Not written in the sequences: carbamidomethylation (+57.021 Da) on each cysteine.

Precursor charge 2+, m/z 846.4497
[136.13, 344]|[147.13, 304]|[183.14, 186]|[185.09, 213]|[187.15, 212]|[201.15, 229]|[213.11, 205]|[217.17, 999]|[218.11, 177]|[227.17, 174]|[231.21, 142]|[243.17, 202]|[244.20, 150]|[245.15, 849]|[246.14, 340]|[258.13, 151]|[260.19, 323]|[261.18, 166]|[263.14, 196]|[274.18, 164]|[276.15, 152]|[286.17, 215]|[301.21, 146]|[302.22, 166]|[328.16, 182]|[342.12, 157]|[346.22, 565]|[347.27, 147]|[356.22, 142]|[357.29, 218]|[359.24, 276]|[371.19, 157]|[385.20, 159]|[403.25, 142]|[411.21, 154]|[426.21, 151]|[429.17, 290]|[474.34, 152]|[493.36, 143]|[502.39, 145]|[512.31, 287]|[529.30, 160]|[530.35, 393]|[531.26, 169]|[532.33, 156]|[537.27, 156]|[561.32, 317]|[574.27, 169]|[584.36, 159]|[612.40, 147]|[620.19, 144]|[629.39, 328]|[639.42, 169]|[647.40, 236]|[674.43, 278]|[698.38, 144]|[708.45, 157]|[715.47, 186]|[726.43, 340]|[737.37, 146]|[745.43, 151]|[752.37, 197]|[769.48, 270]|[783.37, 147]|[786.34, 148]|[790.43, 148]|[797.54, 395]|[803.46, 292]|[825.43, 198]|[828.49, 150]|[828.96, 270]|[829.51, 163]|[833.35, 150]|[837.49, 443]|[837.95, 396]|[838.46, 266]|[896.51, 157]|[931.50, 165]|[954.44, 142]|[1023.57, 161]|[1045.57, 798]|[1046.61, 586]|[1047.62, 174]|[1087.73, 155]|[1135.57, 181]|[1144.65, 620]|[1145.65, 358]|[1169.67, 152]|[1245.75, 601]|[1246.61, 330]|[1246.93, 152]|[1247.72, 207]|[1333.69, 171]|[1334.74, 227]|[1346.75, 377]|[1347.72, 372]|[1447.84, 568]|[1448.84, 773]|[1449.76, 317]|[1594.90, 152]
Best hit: PFTTTVNQELSDVLK (prob. 0.99)
Chemical formula: C75H122N18O26 | Theoretical neutral mass: 1690.8778 Da | Precursor mass error: +4.2 ppm | Matched intensity: 47% | Bonds covered: 14 of 14 | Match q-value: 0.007 | Protein: Short-chain dehydrogenase/reductase SDR (Nmar_1043, A9A3K7) | Residues: 525-539 | Taxon: Nitrosopumilus maritimus | Measured neutral mass: 1690.885 Da
Peak assignments:
ion	m/z
y1 +K	147.13
y2 +L	260.19
y3 +V	359.24
y4 +D	474.34
y5 +S	561.32
y6 +L	674.43
y7 +E	803.46
y8 +Q	931.50
y9 +N	1045.57
y10 +V	1144.65
y11 +T	1245.75
y12 +T	1346.75
y13 +T	1447.84
y14 +F	1594.90
b2 +PF	245.15
b3 +T	346.22
b6 +TTV	647.40
b12	1333.69
y2-NH3	243.17
b2-H2O	227.17
b3-H2O	328.16
b4-H2O	429.17
b5-H2O	530.35
b6-H2O	629.39
a2	217.17
precursor-H2O 2+	837.49
b5-H2O 13C	531.26
y9 13C	1046.61
y10 13C	1145.65
y11 13C	1246.61
y12 13C	1347.72

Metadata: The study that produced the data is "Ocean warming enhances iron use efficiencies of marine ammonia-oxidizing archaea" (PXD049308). The sample was prepared from Nitrosopumilus maritimus SCM1. Conditions of this sample: strain: SCM1; material: whole cells; medium: trace metal clean medium with 1 mM ammonia. Digest: trypsin. MS instrument: Orbitrap Fusion. Low-resolution MS/MS; allow 0.5 m/z on fragment masses.